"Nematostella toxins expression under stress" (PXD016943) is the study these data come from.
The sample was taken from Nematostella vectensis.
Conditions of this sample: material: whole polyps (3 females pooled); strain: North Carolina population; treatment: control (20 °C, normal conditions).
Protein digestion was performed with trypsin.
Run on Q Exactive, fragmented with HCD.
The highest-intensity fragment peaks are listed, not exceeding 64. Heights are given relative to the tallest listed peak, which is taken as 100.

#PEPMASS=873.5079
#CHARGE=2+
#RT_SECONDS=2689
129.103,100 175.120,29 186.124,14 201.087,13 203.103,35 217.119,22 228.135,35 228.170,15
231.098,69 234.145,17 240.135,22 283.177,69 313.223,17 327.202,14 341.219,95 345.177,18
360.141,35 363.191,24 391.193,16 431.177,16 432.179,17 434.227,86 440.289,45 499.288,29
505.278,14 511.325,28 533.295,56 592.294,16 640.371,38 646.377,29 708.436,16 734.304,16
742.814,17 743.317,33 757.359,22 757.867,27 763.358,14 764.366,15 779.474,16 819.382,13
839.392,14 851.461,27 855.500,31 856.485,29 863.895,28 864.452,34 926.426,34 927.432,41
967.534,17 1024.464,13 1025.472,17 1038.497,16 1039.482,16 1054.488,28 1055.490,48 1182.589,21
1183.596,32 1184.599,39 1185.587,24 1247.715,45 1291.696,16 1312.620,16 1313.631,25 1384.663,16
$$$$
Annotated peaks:
y2 +PT 217.119
y5 +PGK 499.288
y10 967.534
y14 1291.696
b2 +VK 228.170
b8 708.436
b9 +A 779.474
b14 1247.715
y3-H2O 327.202
Matches:
#1 VKVAGPGVAPTGVNPGKPT (45%)
Precursor neutral mass: 1745.001 Da